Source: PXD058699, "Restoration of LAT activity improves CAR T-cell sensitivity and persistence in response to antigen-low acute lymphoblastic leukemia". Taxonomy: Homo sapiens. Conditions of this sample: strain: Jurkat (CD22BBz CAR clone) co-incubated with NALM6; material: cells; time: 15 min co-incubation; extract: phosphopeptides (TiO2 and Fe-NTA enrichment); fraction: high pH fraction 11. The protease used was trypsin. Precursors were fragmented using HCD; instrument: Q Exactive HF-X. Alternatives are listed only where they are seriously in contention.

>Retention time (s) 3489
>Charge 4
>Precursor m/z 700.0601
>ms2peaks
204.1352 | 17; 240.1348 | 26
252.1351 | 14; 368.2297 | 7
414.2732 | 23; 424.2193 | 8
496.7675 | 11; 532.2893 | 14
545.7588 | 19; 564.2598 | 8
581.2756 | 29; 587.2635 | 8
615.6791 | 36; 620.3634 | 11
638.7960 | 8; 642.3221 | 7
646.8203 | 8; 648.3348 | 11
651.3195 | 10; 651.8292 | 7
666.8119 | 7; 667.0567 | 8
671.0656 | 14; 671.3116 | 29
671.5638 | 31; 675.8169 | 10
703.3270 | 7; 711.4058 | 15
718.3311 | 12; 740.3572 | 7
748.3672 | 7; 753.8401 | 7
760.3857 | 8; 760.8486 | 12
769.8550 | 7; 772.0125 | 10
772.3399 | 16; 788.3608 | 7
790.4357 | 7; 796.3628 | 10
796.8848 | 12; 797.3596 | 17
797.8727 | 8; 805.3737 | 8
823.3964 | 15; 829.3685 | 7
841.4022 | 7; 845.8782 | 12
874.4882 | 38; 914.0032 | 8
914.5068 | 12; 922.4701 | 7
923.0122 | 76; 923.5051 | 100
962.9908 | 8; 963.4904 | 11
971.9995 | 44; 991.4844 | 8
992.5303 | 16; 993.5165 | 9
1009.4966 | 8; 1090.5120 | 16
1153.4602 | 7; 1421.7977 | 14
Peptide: EKKPGDGEVS[+79.9663]PSTEDAPFQHS[+79.9663]PLGK, 0.90
Mods: phosphorylation on S10 and phosphorylation on S21 | Formula: C114H179N31O47P2 | Theoretical neutral mass: 2796.2045 Da | Bonds covered: 10 of 24 | From protein: Germinal-center associated nuclear protein (MCM3AP, O60318) | Residues: 518-542 | Species: Homo sapiens | Precursor neutral mass: 2796.211 Da | Order not fixed by the main ion series: E1-E8, V9-S10, T13-E14, D15-A16, P17-Q19, P22-L23, G24-K25
Peak annotations: y5 at 581.28, b2-H2O at 240.13, y4 at 414.27, y9²⁺ at 545.76, y2 at 204.14, y14²⁺ at 797.36, y9-H3PO4 at 992.53, y9 at 1090.51, b8-H2O at 823.40, y10-H3PO4²⁺ at 532.29, y6 at 718.33, y15-H3PO4²⁺ at 796.88, y15²⁺ at 845.88, y9-H3PO4²⁺ at 496.77, y6-H3PO4 at 620.36, b16-H3PO4²⁺ at 805.37, b10-H3PO4 at 1009.50, y15³⁺ at 564.26, y11²⁺ at 638.80, y13²⁺ at 753.84, b8 at 841.40, b3-H2O at 368.23, y14-H2O²⁺ at 788.36, b15-H3PO4²⁺ at 769.86, y7-NH3 at 829.37, b9-H2O at 922.47, y14-H3PO4²⁺ at 748.37